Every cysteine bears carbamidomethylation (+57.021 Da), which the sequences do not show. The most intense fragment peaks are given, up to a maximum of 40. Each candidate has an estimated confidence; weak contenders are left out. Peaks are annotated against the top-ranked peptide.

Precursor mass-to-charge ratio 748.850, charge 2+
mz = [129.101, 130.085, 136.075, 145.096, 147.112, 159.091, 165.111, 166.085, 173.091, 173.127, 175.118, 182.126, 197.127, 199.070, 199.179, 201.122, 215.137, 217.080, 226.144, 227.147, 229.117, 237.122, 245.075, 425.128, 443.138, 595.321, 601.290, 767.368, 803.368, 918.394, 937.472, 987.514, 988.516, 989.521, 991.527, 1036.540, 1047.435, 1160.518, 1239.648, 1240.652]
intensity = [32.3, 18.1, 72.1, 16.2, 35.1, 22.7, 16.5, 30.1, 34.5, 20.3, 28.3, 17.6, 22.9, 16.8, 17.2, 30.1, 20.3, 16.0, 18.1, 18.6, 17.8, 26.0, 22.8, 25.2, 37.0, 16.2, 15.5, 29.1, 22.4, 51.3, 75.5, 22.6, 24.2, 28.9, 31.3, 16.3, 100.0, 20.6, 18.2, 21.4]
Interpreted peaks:
mz,ion
129.10,y1-H2O
130.09,y1-NH3
136.08,immonium Y
147.11,y1
159.09,immonium W
217.08,a2
245.08,b2
443.14,b4-H2O
595.32,y4
767.37,y6
937.47,y8
1036.54,y9
Leading candidate: EDDTVGLGDWYVK
Reliability: 99%
Modified residues: none
Elemental formula: C67H97N15O24
Bond coverage: 6 of 12
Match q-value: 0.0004
Neutral mass: 1495.685 Da

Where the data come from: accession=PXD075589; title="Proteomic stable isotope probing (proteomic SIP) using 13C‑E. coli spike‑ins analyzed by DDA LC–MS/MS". The sample: organism: mouse gut microbiome with Escherichia coli spike-in; material: feces peptides spiked with E. coli peptides; treatment: 13C-labeled E. coli peptide spike-in; dose: 50 atom% 13C. The proteins were cleaved with trypsin. MS instrument: Orbitrap Fusion | fragmentation: HCD.